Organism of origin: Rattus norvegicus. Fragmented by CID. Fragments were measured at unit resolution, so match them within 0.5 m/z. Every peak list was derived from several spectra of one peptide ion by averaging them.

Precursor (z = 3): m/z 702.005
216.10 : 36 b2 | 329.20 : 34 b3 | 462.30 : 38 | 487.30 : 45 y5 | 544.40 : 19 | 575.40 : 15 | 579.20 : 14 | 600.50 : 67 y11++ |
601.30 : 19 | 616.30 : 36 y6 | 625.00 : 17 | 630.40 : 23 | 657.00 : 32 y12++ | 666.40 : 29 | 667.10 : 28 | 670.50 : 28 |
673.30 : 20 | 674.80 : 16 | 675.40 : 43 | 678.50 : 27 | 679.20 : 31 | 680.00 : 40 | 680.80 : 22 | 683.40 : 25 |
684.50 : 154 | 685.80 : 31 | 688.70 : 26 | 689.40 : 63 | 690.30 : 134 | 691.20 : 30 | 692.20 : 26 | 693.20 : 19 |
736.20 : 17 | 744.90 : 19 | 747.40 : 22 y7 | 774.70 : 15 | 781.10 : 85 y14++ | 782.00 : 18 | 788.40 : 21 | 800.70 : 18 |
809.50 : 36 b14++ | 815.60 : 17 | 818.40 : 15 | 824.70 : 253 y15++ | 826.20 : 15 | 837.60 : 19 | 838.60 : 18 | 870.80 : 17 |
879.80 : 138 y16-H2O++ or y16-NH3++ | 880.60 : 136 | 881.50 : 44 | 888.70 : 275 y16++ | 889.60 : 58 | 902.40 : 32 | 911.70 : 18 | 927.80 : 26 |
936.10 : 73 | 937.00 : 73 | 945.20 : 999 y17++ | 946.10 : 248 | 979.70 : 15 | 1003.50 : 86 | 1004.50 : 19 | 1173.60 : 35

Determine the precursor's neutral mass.
It is 2102.993 Da, since (m/z − 1.00728) × 3 gives that value.

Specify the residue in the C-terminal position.
K, lysine.

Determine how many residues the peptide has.
A total of 19 residues.

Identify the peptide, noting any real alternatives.
SQLQSFTIHEDAMEGPSVK, 99%

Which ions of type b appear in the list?
b2, b3 and b14.

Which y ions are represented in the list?
y5, y6, y7, y11, y12, y14, y15, y16 and y17.

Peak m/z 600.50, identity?
The peak at m/z 600.50 belongs to y11++, i.e. the last 11 residues (HEDAMEGPSVK), charge 2+.